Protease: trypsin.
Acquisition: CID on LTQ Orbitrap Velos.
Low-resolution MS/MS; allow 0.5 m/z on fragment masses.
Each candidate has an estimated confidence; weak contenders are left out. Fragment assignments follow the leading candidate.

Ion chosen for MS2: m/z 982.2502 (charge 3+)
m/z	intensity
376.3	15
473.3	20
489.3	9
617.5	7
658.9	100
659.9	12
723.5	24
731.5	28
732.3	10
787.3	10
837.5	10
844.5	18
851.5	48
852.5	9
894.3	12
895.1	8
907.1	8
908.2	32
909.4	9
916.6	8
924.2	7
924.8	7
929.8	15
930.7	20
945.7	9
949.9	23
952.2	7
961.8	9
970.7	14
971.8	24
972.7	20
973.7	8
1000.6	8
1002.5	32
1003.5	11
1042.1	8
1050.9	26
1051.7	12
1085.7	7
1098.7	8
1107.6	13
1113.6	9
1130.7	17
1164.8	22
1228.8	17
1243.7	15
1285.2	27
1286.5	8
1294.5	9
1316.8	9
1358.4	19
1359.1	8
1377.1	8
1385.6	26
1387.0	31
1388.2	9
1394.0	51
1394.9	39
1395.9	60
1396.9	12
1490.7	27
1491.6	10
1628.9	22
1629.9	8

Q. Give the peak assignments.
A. b5^2+ 658.9, b8^2+ 851.5, y7 1002.5, b9^2+ 908.2, y4 731.5, b16^2+ or y16-H2O^2+ 1285.2, y14^2+ or b12^2+ 1050.9, b6^2+ 723.5, y12 1628.9, b14^2+ 1164.8, y6^2+ 473.3, y5 or b3 844.5, y8 1130.7, b15^2+ 1228.8, y9 1243.7, y1 376.3, b13^2+ 1107.6, y7 isotope 1003.5, y4 isotope 732.3, b7^2+ 787.3, y8-NH3 1113.6, b5 1316.8, y16^2+ 1294.5, y2 489.3, y6 945.7, y12 isotope 1629.9, b11^2+ 1000.6, b13-H2O^2+ 1098.7, y3 617.5

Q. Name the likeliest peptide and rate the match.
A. (+229.16)-QK(+229.16)EK(+229.16)DEQQLQGTINQLK(+229.16) [99%]